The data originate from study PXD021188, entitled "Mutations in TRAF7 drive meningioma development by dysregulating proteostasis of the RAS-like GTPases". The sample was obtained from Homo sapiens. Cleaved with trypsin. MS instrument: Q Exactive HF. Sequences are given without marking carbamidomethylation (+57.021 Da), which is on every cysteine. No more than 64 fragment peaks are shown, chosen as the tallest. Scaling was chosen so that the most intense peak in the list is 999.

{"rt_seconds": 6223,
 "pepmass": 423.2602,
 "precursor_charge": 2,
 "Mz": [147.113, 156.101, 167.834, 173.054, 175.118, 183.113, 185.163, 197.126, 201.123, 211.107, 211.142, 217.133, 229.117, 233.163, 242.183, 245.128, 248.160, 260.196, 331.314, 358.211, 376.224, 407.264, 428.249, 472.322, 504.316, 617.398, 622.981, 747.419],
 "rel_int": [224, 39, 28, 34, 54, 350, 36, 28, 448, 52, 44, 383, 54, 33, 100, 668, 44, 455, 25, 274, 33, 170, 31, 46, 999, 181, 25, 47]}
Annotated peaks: y1 (147.113) | a2 (201.123) | b2-18 (211.107) | internal IP (211.142) | internal PF-28 (217.133) | b2 (229.117) | y2-18 (242.183) | internal PF (245.128) | y2 (260.196) | internal IPF (358.211) | y3 (407.264) | y4 (504.316) | y5 (617.398)
Peptide call: EVIPFLK, very high, 99%
PTMs: none
Formula: C42H68N8O10
Mass error: +0.0 ppm
Share of listed intensity explained: 83%
Precursor neutral mass: 844.506 Da
Order not fixed by the main ion series: E1-V2